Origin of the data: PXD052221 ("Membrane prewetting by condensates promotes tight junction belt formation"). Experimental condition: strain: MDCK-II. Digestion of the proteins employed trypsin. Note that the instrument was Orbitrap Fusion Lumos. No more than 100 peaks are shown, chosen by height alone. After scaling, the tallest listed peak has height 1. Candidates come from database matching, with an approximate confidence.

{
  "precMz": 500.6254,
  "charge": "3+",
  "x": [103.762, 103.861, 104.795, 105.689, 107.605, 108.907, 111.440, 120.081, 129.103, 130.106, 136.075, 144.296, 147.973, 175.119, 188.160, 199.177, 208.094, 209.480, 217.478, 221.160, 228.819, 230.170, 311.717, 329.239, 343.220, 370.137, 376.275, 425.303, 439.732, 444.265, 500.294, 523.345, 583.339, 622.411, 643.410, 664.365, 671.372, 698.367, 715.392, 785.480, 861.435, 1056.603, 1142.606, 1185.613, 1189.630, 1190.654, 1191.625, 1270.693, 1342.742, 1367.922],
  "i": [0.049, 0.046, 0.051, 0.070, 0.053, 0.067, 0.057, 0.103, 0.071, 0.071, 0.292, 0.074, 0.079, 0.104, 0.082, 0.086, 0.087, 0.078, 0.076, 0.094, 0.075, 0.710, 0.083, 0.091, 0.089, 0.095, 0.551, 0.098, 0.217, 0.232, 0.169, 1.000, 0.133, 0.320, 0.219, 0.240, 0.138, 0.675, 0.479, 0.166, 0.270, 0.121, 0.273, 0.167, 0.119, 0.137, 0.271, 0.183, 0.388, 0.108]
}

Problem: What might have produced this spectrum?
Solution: (+229.16)-VDRDYVFK(+229.16)
Reliability: 99%

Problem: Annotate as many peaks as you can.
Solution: {"120.081": "Imm-F", "136.075": "Imm-Y", "230.170": "cleaved tag", "329.239": "b(1)", "376.275": "y(1)", "439.732": "b(5)++", "444.265": "b(2)", "523.345": "y(2)", "583.339": "b(3)-NH3", "622.411": "y(3)", "698.367": "b(4)-NH3", "715.392": "b(4)", "785.480": "y(4)", "861.435": "b(5)-NH3", "1056.603": "y(6)"}

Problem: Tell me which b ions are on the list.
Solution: b1, b2, b4 and b5.

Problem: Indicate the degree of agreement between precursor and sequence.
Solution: The m/z calculates to 500.6256, so the error is -0.4 ppm.

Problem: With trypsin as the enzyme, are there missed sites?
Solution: 1 altogether: after R3.